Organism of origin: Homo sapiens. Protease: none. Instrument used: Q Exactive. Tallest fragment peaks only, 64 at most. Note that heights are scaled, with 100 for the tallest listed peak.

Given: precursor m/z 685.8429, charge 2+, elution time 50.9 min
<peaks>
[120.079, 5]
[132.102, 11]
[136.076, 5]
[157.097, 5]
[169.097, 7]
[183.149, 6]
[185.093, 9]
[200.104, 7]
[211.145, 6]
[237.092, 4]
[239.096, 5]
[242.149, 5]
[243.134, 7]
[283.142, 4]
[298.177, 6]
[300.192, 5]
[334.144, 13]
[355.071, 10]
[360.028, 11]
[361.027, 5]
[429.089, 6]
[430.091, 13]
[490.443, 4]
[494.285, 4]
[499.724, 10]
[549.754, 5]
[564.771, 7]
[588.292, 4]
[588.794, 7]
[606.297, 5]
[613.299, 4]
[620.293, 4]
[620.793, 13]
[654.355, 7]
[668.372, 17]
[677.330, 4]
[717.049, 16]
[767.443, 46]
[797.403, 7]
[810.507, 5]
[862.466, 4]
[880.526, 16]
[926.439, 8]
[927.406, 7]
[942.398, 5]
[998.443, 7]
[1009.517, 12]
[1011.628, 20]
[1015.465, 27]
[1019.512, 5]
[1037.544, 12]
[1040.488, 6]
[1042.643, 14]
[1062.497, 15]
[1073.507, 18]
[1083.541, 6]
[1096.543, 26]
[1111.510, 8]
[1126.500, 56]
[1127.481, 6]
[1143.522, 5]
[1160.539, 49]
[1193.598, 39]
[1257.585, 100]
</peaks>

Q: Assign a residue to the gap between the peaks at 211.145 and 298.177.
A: Gap: 87.032 | Match: serine (S) | Residue mass: 87.032

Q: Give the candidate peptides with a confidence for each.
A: IPSFERYM[+15.9949]AQL [confident]

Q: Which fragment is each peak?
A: 132.102 = y1+ +L, 797.403 = y6+, 926.439 = y7+ +E, 1073.507 = y8+ +F, 1160.539 = y9+ +S, 1257.585 = y10+ +P, 211.145 = b2+ +IP, 298.177 = b3+ +S, 1040.488 = b8+, 1111.510 = b9+ +A, 620.293 = b10++ +Q, 242.149 = y2-H2O+, 243.134 = y2-NH3+, 1096.543 = y9-CH4SO+, 1143.522 = y9-NH3+, 1193.598 = y10-CH4SO+, 620.793 = y10-NH3++, 183.149 = a2+, 677.330 = precursor-NH3++, 120.079 = Imm-F, 136.076 = Imm-Y

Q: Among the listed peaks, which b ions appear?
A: b2, b3, b8, b9 and b10.